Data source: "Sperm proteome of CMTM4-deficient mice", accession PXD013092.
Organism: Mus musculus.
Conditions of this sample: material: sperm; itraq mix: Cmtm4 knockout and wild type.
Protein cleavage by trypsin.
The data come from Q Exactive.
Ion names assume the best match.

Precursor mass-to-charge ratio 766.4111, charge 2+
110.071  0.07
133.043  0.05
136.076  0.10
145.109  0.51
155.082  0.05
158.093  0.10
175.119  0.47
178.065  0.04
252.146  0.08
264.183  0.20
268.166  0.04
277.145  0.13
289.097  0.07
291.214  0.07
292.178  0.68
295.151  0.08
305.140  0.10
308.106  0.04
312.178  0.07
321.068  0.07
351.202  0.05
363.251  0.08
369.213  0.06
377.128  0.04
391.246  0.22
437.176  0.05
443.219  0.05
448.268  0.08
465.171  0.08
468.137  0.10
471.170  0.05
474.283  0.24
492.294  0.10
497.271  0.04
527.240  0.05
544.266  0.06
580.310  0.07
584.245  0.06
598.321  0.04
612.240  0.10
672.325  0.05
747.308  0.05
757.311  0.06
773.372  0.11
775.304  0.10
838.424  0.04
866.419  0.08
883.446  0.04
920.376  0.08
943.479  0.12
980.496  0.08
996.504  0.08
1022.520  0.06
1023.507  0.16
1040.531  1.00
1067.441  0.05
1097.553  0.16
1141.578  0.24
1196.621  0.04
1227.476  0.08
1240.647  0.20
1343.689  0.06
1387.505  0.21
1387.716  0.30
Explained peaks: y1 175.119; y2 312.178; y3 443.219; y4 544.266; y5 672.325; y6 773.372; y8 943.479; y9 1040.531; y10 1141.578; y11 1240.647; b1 292.178; b2 391.246; b3 492.294; y1-NH3 158.093; y2-NH3 295.151; y4-NH3 527.240; y9-H2O 1022.520; y9-NH3 1023.507; b3-H2O 474.283; a1 264.183; a2 363.251; PG internal 155.082; PGL internal 268.166; TPGL internal 369.213; PGLTQ internal 497.271; PGLTQT internal 598.321; immonium H 110.071; tag ion 145.109
Best candidate: [iTRAQ4plex]-FVTPGLTQTMHR
How sure: 99%
Elemental formula: C65[13C]3H110N19[15N]O18S; Monoisotopic mass: 1530.8099 Da; Precursor error: -1.4 ppm; Explained intensity: 63%; Cleavages seen: 10 of 11; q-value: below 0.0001; Taxon: Mus musculus; Neutral mass: 1530.808 Da